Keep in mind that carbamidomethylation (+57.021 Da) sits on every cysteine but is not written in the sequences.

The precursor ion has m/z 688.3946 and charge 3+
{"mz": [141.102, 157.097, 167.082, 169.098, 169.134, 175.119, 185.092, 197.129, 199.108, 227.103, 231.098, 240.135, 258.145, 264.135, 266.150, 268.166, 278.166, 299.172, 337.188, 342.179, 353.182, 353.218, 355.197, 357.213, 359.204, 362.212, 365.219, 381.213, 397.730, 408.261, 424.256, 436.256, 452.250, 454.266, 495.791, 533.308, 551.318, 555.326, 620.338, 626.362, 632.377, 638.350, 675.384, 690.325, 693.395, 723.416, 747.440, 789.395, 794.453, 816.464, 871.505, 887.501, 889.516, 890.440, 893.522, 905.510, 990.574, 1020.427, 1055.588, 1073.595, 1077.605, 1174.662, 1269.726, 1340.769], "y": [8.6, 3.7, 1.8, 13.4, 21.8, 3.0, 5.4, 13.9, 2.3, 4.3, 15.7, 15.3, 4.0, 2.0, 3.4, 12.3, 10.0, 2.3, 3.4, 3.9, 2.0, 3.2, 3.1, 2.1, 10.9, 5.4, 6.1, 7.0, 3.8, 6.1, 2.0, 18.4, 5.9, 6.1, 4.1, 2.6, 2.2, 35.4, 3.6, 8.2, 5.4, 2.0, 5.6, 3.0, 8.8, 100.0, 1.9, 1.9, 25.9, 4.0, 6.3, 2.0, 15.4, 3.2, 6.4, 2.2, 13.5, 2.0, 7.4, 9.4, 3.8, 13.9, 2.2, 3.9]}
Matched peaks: 175.119 -> y1, 359.204 -> y3, 555.326 -> y5, 278.166 -> y5++, 626.362 -> y6, 723.416 -> y7, 362.212 -> y7++, 794.453 -> y8, 397.730 -> y8++, 893.522 -> y9, 990.574 -> y10, 495.791 -> y10++, 1077.605 -> y11, 1174.662 -> y12, 258.145 -> b2, 355.197 -> b3, 454.266 -> b4, 551.318 -> b5, 693.395 -> b7, 889.516 -> b9, 1073.595 -> b11, 1269.726 -> b13, 1340.769 -> b14, 342.179 -> y3-NH3, 240.135 -> b2-H2O, 337.188 -> b3-H2O, 169.098 -> b3-H2O++, 436.256 -> b4-H2O, 533.308 -> b5-H2O, 675.384 -> b7-H2O, 871.505 -> b9-H2O, 1055.588 -> b11-H2O, 157.097 -> internal PS-CO, 167.082 -> internal PS-H2O, 169.134 -> internal PV-CO, 185.092 -> internal PS, 197.129 -> internal PV, 266.150 -> internal PAP, 268.166 -> internal VPA, 365.219 -> internal PVPA, 381.213 -> internal PVPS, 452.250 -> internal PSPVA
Interpretation: EKPVPAAPVPSPVAPAPVPSR
Reliability: 99%
Modified residues: none; Error: +2.2 ppm; Matched intensity: 85%; Protein match: Jupiter microtubule associated homolog 1 (Jpt1, P97825); Location: 121-141; Protein's organism: Mus musculus; Order not fixed by the main ion series: E1-K2, P8-V9, P17-V18, P19-S20

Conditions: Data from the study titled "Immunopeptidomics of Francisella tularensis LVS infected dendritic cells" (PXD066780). Data were acquired on peptides that had not been treated with a protease. Recorded on Q Exactive.